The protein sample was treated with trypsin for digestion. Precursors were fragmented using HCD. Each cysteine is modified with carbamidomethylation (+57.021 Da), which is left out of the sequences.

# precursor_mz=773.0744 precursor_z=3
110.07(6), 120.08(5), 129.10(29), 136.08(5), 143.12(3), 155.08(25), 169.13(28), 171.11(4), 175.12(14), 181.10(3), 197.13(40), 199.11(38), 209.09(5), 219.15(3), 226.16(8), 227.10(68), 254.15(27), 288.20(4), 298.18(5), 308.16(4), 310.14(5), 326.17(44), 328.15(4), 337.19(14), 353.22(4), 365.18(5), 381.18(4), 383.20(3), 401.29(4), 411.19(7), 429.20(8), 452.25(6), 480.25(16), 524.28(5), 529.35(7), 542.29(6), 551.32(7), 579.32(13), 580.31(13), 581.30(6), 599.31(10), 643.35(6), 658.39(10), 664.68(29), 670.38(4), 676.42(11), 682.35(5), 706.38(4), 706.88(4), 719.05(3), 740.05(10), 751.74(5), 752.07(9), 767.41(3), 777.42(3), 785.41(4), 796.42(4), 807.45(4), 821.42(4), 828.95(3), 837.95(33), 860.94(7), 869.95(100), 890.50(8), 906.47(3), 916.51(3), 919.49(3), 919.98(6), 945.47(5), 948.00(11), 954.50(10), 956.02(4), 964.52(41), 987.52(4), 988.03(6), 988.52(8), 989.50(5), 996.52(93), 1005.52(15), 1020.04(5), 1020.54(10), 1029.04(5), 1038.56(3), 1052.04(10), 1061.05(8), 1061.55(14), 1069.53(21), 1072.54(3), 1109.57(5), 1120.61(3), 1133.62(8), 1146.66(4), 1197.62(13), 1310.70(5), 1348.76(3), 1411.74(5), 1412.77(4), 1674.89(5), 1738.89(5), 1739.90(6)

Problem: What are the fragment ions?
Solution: F immonium (120.08); internal-PG (155.08); a2 (169.13); internal-PT-CO (171.11); y1 (175.12); internal-PT-H2O (181.10); b2 (197.13); internal-PT (199.11); internal-PE-H2O (209.09); internal-PE (227.10); internal-PGV (254.15); y2 (288.20); a3 (298.18); b3-H2O (308.16); internal-PTE-H2O (310.14); b3 (326.17); internal-PTE (328.15); internal-PEPG (381.18); internal-EPGV (383.20); y3 (401.29); internal-PTET (429.20); a5 (452.25); b5 (480.25); y4 (529.35); internal-PTETI (542.29); a6 (551.32); b6 (579.32); y9++ (599.31); y17+++ (664.68); y5 (676.42); y11++ (706.38); y11++ iso1 (706.88); y19+++ (740.05); prec-CH4SO+++ (751.74); prec-CH4SO+++ iso1 (752.07); b8 (777.42); y13++ (821.42); y14-CH4SO++ (837.95); y14-H2O++ (860.94); y14++ (869.95); y7-CH4SO (890.50); b9 (906.47); y15++ (919.49); y16++ (948.00); y7 (954.50); y17-CH4SO++ (964.52); y17-H2O++ (987.52); b10-H2O (989.50); y17++ (996.52); y8-CH4SO (1005.52); y18-CH4SO++ (1029.04); y18-H2O++ (1052.04); y18++ (1061.05); y18++ iso1 (1061.55); y8 (1069.53); y19++ (1109.57); y9-CH4SO (1133.62); y9 (1197.62); y10 (1310.70); y11 (1411.74); y14-CH4SO (1674.89); y14 (1738.89); y14 iso1 (1739.90)

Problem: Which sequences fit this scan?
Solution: VPEPGVPTETIKDM(+15.99)MFQLLR
Probability correct: 85%
Other contenders: VPEPGVPTETIKDMM(+15.99)FQLLR (15%)
Too few site-determining ions to place the modification firmly.